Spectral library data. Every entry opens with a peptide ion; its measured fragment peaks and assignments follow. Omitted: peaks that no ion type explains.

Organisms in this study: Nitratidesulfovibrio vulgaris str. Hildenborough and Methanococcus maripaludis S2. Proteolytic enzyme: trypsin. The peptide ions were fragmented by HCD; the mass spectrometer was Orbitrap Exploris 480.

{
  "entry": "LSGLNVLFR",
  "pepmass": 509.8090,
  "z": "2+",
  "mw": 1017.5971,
  "masses": [120.081, 143.119, 171.113, 173.129, 175.119, 183.114, 186.125, 200.141, 201.124, 214.117, 228.135, 240.135, 258.145, 285.159, 305.164, 322.188, 327.204, 372.187, 435.272, 468.245, 534.342, 631.360, 648.385, 761.474, 801.458, 818.491, 887.510, 905.522],
  "heights": [1102, 654, 388, 3159, 1115, 534, 476, 319, 2156, 236, 258, 1728, 1000, 439, 282, 1286, 276, 336, 3376, 310, 2063, 687, 6625, 1282, 245, 9896, 637, 9999],
  "label": ["imm F", "int. GL-CO", "int. GL", "a2", "y1", "b2-H2O", "int. NV-CO", "int. LN-CO", "b2", "int. NV", "int. LN", "b3-H2O", "b3", "int. GLN", "y2-NH3", "y2", "int. LNV", "int. SGLN", "y3", "b5-NH3", "y4", "y5-NH3", "y5", "y6", "y7-NH3", "y7", "y8-H2O", "y8"]
}
Posterior probability: 99%

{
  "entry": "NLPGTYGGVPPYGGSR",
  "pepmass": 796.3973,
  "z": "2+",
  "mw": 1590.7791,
  "masses": [136.076, 155.082, 175.120, 200.140, 228.135, 238.119, 256.130, 325.189, 419.194, 533.235, 673.826, 682.836, 716.334, 733.364, 739.372, 787.398, 832.429, 889.457, 946.476, 1109.540, 1210.589, 1267.610, 1364.663],
  "heights": [236, 366, 298, 2209, 784, 320, 1047, 239, 474, 389, 970, 4843, 429, 9999, 291, 297, 480, 973, 3152, 1640, 364, 746, 2717],
  "label": ["imm Y", "int. PG", "y1", "a2", "b2", "int. PGT-H2O", "int. PGT", "b3", "int. PGTY", "int. PGTYGG", "y14-H2O++", "y14++", "y7-NH3", "y7", "y15++", "p-H2O++", "y8", "y9", "y10", "y11", "y12", "y13", "y14"]
}
Posterior probability: 99%

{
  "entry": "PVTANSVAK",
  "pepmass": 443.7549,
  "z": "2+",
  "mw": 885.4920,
  "masses": [129.102, 130.087, 147.113, 169.134, 197.129, 200.140, 201.124, 218.150, 258.147, 287.136, 298.178, 317.218, 351.203, 369.216, 374.170, 404.253, 434.747, 483.254, 518.294, 552.282, 553.261, 570.289, 589.330, 651.345, 672.366, 673.350, 690.379, 771.431, 789.448],
  "heights": [936, 385, 740, 7118, 2246, 144, 321, 985, 341, 207, 399, 313, 154, 157, 512, 529, 751, 180, 604, 387, 168, 372, 1211, 168, 256, 166, 9999, 237, 3708],
  "label": ["y1-H2O", "y1-NH3", "y1", "a2", "b2", "y2-H2O", "y2-NH3", "y2", "int. SVA", "int. TAN", "b3", "y3", "b4-H2O", "b4", "int. TANS", "y4", "p-H2O++", "b5", "y5", "b6-H2O", "b6-NH3", "b6", "y6", "b7-H2O", "y7-H2O", "y7-NH3", "y7", "y8-H2O", "y8"]
}
Posterior probability: 99%

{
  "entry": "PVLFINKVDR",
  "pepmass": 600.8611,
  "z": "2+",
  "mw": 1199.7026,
  "masses": [169.134, 175.120, 197.129, 310.213, 446.262, 457.286, 502.798, 631.354, 744.437, 891.507, 1004.591, 1103.656],
  "heights": [6957, 1244, 6593, 2611, 1189, 1334, 3821, 3765, 4116, 7919, 9999, 1388],
  "label": ["a2", "y1", "b2", "b3", "y7++", "b4", "y8++", "y5", "y6", "y7", "y8", "y9"]
}
Posterior probability: 99%